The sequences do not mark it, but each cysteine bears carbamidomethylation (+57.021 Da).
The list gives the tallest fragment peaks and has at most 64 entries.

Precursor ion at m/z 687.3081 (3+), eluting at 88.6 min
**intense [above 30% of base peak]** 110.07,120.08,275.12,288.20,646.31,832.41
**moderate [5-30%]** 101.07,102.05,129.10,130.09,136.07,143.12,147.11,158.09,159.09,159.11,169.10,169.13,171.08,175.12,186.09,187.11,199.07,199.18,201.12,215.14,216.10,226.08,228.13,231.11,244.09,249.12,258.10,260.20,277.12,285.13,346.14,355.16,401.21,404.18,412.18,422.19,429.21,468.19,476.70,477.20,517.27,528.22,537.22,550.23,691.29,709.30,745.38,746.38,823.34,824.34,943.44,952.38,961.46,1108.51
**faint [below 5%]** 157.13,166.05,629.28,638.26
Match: HHFN[Deamidated]TANEFESVENDLR [0.98]
Chemical formula: C88H126N26O32
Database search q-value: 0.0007
Observed mass: 2058.902 Da
Residues whose order the peaks leave open: N14-D15
Peaks accounted for: 102.05 immonium E, 110.07 immonium H, 120.08 immonium F, 158.09 y1-NH3, 159.11 internal-SV-CO, 169.10 internal-SV-H2O, 175.12 y1, 186.09 internal-AN, 187.11 internal-SV, 216.10 internal-NE-CO, 226.08 internal-NE-H2O, 244.09 internal-NE, 249.12 internal-EF-CO, 275.12 b2, 277.12 internal-EF, 285.13 internal-HF, 288.20 y2, 346.14 b6-H2O++, 355.16 b6++, 404.18 b3-H2O, 412.18 b7++, 422.19 b3, 468.19 b8-NH3++, 476.70 b8++, 477.20 b8++ 13C, 517.27 y4, 537.22 b4, 550.23 b9++, 629.28 y5-NH3, 638.26 b5, 646.31 y5, 691.29 b6-H2O, 709.30 b6, 745.38 y6, 823.34 b7, 832.41 y7, 943.44 y8-H2O, 952.38 b8, 961.46 y8

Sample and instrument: Protease: trypsin. Fragmentation: HCD; instrument: Q Exactive.